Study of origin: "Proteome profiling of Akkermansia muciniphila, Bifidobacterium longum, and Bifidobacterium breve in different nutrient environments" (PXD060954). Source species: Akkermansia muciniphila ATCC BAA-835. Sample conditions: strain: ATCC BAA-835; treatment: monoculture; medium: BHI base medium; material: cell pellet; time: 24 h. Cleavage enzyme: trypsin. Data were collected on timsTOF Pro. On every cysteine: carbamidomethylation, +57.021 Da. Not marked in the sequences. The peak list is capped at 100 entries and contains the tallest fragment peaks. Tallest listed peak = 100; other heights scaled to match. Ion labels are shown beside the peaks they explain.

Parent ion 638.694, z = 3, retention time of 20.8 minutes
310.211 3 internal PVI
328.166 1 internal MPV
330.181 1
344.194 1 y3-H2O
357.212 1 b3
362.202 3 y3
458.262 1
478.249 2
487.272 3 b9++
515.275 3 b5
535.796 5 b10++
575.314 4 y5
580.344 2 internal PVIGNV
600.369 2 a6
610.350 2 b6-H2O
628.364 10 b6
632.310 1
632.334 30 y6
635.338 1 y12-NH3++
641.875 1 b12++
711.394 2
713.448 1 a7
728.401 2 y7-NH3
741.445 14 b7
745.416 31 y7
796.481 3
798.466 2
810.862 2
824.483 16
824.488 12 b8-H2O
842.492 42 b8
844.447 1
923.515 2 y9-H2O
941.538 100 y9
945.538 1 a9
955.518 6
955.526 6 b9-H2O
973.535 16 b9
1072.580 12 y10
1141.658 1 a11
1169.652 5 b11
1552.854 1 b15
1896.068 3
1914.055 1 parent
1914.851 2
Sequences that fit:
1) KIDSALLTMPVIGNVQSK [confident]
Modified residues: none; Theoretical neutral mass: 1913.0656 Da; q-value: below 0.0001; Protein match: Type II secretion system protein (Amuc_1584, B2ULL7); Protein positions: 268-285; Observed mass: 1913.060 Da; Stretches of unproven order: K1-D3, S4-A5, N14-V15, Q16-K18